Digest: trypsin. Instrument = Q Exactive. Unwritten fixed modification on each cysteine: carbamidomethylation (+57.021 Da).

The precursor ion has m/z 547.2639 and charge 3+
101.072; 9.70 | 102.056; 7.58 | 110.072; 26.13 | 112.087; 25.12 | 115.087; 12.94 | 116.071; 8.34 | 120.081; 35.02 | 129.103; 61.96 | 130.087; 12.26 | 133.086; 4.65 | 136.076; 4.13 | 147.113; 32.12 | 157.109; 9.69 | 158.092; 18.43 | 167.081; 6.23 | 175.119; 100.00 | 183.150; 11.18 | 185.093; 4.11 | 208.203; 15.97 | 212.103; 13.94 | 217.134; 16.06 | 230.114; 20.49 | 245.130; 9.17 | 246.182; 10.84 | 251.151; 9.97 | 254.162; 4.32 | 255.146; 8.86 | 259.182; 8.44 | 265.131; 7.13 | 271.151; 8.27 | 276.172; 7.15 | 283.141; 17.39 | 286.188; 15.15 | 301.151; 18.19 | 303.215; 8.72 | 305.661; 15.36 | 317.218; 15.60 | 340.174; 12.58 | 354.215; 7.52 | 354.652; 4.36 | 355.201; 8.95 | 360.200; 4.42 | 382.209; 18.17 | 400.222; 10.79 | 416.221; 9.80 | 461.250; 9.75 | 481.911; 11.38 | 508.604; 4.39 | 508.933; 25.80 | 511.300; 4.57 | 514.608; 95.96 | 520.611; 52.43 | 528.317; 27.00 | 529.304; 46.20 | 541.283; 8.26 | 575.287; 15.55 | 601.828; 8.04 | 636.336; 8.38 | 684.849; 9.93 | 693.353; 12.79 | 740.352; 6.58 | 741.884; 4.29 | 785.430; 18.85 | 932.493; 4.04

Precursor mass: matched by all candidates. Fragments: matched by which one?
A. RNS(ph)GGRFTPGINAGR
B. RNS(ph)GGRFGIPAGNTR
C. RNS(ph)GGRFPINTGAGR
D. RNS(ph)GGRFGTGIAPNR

The answer is RNS(ph)GGRFPINTGAGR, option C. Matched b and y fragment ions: 6 for A, 7 for B, 9 for C and 6 for D.

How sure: confident, 99%
What each peak is: 175.12 y1; 360.20 y4; 461.25 y5; 575.29 y6; 785.43 y8; 932.49 y9; 601.83 y12^2+; 271.15 b2; 354.65 b6^2+; 157.11 y1-H2O; 158.09 y1-NH3; 636.34 y13-H3PO4^2+; 693.35 y14-H3PO4^2+; 340.17 b3-H3PO4; 305.66 b6-H3PO4^2+; 541.28 b10-H3PO4^2+; 514.61 precursor-H3PO4^3+; 212.10 int TGA-H2O; 230.11 int TGA; 112.09 imm(R-NH3); 120.08 imm(F)